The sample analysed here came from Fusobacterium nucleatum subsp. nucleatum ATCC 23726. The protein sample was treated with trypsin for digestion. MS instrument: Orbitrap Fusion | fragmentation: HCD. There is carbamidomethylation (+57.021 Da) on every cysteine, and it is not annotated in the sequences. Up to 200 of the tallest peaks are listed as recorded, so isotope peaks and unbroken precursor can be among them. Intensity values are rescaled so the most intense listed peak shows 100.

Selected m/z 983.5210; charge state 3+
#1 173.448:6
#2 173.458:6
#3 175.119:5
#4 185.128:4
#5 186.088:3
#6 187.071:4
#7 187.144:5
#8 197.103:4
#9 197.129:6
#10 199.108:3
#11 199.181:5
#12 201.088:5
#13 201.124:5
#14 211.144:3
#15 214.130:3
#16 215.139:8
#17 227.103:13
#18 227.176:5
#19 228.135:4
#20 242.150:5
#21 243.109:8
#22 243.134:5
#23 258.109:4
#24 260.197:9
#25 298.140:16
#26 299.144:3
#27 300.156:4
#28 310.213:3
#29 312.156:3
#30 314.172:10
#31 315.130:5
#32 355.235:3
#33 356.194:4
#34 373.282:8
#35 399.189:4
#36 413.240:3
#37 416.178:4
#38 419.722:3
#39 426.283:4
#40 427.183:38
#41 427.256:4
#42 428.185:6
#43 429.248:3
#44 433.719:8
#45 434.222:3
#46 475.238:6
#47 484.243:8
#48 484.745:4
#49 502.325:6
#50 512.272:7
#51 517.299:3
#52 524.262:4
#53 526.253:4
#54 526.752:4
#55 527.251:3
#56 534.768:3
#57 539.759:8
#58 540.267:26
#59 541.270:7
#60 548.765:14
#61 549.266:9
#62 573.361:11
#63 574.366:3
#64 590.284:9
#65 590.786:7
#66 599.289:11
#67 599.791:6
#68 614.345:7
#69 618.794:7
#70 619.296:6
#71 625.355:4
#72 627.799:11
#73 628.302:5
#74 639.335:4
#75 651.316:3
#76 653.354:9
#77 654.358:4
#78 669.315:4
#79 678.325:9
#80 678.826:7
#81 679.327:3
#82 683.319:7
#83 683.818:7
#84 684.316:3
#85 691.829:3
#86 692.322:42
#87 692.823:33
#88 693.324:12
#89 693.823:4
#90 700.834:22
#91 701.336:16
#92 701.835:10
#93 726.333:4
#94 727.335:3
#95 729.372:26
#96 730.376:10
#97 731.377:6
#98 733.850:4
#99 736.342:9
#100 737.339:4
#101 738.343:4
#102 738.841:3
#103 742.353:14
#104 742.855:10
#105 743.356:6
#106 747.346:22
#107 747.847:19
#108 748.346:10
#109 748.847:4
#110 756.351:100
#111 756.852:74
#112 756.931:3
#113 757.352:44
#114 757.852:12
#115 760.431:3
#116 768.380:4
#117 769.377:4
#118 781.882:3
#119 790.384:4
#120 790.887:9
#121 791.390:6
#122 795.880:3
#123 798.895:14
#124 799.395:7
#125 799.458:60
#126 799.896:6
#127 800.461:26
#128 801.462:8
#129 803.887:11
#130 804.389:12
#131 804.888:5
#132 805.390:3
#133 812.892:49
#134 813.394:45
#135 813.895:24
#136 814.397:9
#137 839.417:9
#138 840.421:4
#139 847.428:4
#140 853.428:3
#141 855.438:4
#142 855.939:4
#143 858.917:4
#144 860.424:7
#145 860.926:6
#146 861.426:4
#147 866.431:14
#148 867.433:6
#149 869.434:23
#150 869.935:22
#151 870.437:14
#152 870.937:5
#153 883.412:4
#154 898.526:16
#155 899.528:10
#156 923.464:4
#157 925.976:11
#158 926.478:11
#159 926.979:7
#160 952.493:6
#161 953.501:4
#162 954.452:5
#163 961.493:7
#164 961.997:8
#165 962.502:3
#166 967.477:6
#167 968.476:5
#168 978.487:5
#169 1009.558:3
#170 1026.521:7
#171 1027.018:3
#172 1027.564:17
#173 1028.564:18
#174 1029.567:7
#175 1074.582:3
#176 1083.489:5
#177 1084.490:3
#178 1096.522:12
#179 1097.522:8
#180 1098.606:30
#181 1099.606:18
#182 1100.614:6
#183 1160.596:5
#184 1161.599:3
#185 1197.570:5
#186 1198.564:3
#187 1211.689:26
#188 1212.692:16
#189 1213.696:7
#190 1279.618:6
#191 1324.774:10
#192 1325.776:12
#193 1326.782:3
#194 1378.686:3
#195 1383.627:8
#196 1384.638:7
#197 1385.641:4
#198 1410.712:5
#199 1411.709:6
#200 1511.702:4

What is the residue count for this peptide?
The peptide has 27 residues.

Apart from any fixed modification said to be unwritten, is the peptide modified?
No modifications to list.

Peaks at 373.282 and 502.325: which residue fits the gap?
Here the gap is 129.043, a match for glutamate (E) with its residue mass of 129.043.

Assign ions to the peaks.
260.197 y2 | 373.282 y3 | 187.144 y3^2+ | 502.325 y4 | 573.361 y5 | 799.458 y7 | 898.526 y8 | 1027.564 y9 | 1098.606 y10 | 1211.689 y11 | 1324.774 y12 | 214.130 b2 | 426.283 b4 | 614.345 b6 | 729.372 b7 | 866.431 b8 | 433.719 b8^2+ | 967.477 b9 | 484.243 b9^2+ | 1096.522 b10 | 548.765 b10^2+ | 1197.570 b11 | 599.289 b11^2+ | 627.799 b12^2+ | 1383.627 b13 | 692.322 b13^2+ | 1511.702 b14 | 756.351 b14^2+ | 812.892 b15^2+ | 869.434 b16^2+ | 925.976 b17^2+ | 961.493 b18^2+ | 1009.558 y9-H2O | 197.103 b2-NH3 | 475.238 b9-H2O^2+ | 539.759 b10-H2O^2+ | 590.284 b11-H2O^2+ | 618.794 b12-H2O^2+ | 683.319 b13-H2O^2+ | 747.346 b14-H2O^2+ | 803.887 b15-H2O^2+ | 860.424 b16-H2O^2+ | 952.493 b18-H2O^2+ | 185.128 internal LA | 187.071 internal GE | 197.129 internal VP | 199.108 internal PE-CO | 199.181 internal LL-CO | 201.088 internal AE | 215.139 internal EI-CO | 227.103 internal PE | 227.176 internal LL | 242.150 internal QL | 243.134 internal EI | 258.109 internal EQ | 298.140 internal PEA | 300.156 internal AEV | 314.172 internal LAE | 315.130 internal GEQ | 355.235 internal QLL | 413.240 internal LAEV | 416.178 internal TGEQ | 427.183 internal PEAE | 427.256 internal LLAE | 540.267 internal PEAEI | 653.354 internal PEAEIL | 299.144 internal PEA isotope | 428.185 internal PEAE isotope | 434.222 b8^2+ isotope | 484.745 b9^2+ isotope | 541.270 internal PEAEI isotope | 549.266 b10^2+ isotope | 574.366 y5 isotope | 590.786 b11-H2O^2+ isotope | 599.791 b11^2+ isotope | 619.296 b12-H2O^2+ isotope | 628.302 b12^2+ isotope | 654.358 internal PEAEIL isotope | 683.818 b13-H2O^2+ isotope | 684.316 b13-H2O^2+ 2nd isotope | 692.823 b13^2+ isotope | 693.324 b13^2+ 2nd isotope | 693.823 b13^2+ 3rd isotope | 730.376 b7 isotope | 731.377 b7 2nd isotope | 747.847 b14-H2O^2+ isotope | 748.346 b14-H2O^2+ 2nd isotope | 748.847 b14-H2O^2+ 3rd isotope | 756.852 b14^2+ isotope | 757.352 b14^2+ 2nd isotope | 757.852 b14^2+ 3rd isotope | 800.461 y7 isotope | 801.462 y7 2nd isotope | 804.389 b15-H2O^2+ isotope | 804.888 b15-H2O^2+ 2nd isotope | 805.390 b15-H2O^2+ 3rd isotope | 813.394 b15^2+ isotope | 813.895 b15^2+ 2nd isotope | 814.397 b15^2+ 3rd isotope | 860.926 b16-H2O^2+ isotope | 861.426 b16-H2O^2+ 2nd isotope | 867.433 b8 isotope | 869.935 b16^2+ isotope | 870.437 b16^2+ 2nd isotope | 870.937 b16^2+ 3rd isotope | 899.528 y8 isotope | 926.478 b17^2+ isotope | 926.979 b17^2+ 2nd isotope | 961.997 b18^2+ isotope | 962.502 b18^2+ 2nd isotope | 968.476 b9 isotope | 1028.564 y9 isotope | 1029.567 y9 2nd isotope | 1097.522 b10 isotope | 1099.606 y10 isotope | 1100.614 y10 2nd isotope | 1198.564 b11 isotope | 1212.692 y11 isotope | 1213.696 y11 2nd isotope | 1325.776 y12 isotope | 1326.782 y12 2nd isotope | 1384.638 b13 isotope | 1385.641 b13 2nd isotope

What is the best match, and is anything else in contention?
- GRVLGMDHTETGEQLLLAEVPEAEILK (very high, 99%)

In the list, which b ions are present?
b2, b4, b6, b7, b8, b9, b10, b11, b12, b13, b14, b15, b16, b17 and b18.

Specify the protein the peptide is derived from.
Elongation factor G (fusA, D5REM4), residues 623 to 649.

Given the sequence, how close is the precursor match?
Computed m/z 983.5181, giving +2.9 ppm error.

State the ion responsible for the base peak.
That peak, m/z 756.351, is b14^2+: the first 14 residues (GRVLGMDHTETGEQ), charge 2+.